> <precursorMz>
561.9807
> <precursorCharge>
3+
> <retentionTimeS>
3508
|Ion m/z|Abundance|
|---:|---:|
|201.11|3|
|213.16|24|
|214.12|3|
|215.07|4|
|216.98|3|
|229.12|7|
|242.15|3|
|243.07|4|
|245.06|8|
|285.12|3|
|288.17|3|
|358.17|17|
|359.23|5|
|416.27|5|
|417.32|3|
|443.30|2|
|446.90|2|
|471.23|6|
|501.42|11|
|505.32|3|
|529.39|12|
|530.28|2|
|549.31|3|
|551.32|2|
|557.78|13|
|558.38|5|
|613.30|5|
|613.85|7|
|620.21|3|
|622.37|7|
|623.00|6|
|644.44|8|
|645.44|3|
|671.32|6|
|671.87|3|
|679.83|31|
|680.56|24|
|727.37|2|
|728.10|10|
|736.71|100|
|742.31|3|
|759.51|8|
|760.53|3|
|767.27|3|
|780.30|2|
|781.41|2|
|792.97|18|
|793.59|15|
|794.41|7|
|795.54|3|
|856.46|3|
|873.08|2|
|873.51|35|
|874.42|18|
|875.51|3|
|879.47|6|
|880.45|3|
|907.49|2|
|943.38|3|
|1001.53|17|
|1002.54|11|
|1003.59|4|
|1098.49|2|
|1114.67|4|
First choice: VLIDELKNDDIQLR 99%
Chemical formula: C73H126N20O25; Error: -0.0 ppm; Cleavages seen: 12 of 13; Observed mass: 1682.920 Da; Cleavage: one end was not made by the enzyme
Ions assigned:
m/z 213.16: b_2
m/z 288.17: y_2
m/z 416.27: y_3
m/z 501.42: y_8++
m/z 529.39: y_4
m/z 530.28: y_4 isotope
m/z 557.78: y_9++
m/z 622.37: y_10++
m/z 644.44: y_5
m/z 645.44: y_5 isotope
m/z 679.83: y_11++
m/z 736.71: y_12++
m/z 759.51: y_6
m/z 760.53: y_6 isotope
m/z 792.97: y_13++
m/z 856.46: y_7-NH3
m/z 873.51: y_7
m/z 874.42: y_7 isotope
m/z 1001.53: y_8
m/z 1002.54: y_8 isotope
m/z 1114.67: y_9

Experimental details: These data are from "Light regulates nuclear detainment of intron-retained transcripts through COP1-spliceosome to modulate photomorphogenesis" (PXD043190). The sample was prepared from Arabidopsis thaliana. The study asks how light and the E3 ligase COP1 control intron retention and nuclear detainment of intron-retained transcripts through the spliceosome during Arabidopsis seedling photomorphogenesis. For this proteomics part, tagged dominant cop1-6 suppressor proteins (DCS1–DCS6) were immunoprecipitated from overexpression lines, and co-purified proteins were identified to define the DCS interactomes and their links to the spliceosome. Peptides were produced with trypsin as the protease. Instrument used: Orbitrap Fusion. Fragmentation used: HCD. Fragments were measured at unit resolution, so match them within 0.5 m/z.